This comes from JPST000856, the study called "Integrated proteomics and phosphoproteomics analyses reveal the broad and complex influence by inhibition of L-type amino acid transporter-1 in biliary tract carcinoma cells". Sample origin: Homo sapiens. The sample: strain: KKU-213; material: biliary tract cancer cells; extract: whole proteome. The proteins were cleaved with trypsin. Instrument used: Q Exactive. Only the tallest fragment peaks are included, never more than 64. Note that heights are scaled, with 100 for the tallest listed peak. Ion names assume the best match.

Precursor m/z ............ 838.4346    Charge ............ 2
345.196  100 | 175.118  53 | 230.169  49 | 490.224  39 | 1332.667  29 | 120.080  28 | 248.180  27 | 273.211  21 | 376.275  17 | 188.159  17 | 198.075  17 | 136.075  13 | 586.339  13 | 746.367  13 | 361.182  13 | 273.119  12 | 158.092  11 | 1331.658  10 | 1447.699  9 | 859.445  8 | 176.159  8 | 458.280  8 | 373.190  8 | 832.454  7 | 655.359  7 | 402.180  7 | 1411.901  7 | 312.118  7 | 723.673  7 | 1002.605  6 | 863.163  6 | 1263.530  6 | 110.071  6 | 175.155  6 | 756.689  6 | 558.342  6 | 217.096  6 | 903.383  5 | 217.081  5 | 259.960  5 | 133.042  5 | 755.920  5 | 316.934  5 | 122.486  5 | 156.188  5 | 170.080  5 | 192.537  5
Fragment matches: y1 175.118, y3 361.182, y4 490.224, y11 1331.658, b1 345.196, b2 458.280, b3 586.339, b4 746.367, b5 859.445, y1-NH3 158.092, y2-NH3 273.119, a3 558.342, internal C[Carbamidomethyl]LV 373.190, internal LQC[Carbamidomethyl] 402.180, Imm-C(cam) 133.042, tag ion 230.169
Putative IDs:
1) [TMT6plex]-N[Deamidated]LQC[Carbamidomethyl]LVIDEADR, strong, 90%
Modified residues: a TMT 6/10/11-plex tag on the N-terminus, deamidation on N1 and carbamidomethylation on C4
Elemental formula: C67[13C]4H119N18[15N]O25S
Mass error: +5.8 ppm
Protein match: ATP-dependent RNA helicase DDX18 (DDX18, Q9NVP1)
Precursor neutral mass: 1674.855 Da